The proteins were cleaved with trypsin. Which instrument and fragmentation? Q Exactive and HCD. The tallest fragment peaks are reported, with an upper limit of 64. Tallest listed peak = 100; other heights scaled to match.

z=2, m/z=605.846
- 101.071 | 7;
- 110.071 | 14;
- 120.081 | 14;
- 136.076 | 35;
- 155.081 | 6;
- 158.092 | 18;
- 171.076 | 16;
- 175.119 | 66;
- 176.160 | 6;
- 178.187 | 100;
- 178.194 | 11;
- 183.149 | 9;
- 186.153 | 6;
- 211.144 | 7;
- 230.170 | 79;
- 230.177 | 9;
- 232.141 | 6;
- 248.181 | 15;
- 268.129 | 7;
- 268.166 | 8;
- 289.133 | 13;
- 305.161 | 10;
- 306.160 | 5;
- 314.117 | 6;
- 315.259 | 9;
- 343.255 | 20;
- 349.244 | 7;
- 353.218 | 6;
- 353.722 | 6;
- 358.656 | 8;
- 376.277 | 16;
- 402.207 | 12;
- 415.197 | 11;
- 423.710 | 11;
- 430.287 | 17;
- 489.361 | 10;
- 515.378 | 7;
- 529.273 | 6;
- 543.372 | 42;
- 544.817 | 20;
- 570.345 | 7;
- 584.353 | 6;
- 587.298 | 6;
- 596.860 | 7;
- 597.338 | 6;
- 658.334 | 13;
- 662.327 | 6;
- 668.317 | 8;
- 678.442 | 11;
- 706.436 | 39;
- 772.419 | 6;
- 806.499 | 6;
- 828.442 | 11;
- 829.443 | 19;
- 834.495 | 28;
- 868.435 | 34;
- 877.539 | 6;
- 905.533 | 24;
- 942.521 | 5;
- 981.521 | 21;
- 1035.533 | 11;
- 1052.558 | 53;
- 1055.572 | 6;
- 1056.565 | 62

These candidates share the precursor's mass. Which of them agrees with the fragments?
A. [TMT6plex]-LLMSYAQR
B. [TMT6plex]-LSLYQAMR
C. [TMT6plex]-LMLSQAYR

Answer: B ([TMT6plex]-LSLYQAMR). Matched fragment ions of the b and y series: 3 for A, 10 for B and 3 for C.

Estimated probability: 99%
Fragment matches:
y1: 175.119
y2: 306.160
y5: 668.317
y7: 868.435
b1: 343.255
b2: 430.287
b3: 543.372
b4: 706.436
b5: 834.495
b6: 905.533
y1-NH3: 158.092
y2-NH3: 289.133
a1: 315.259
a3: 515.378
a4: 678.442
a5: 806.499
a6: 877.539
precursor-NH3 2+: 597.338
Imm-Q: 101.071
Imm-Y: 136.076
whole tag: 230.170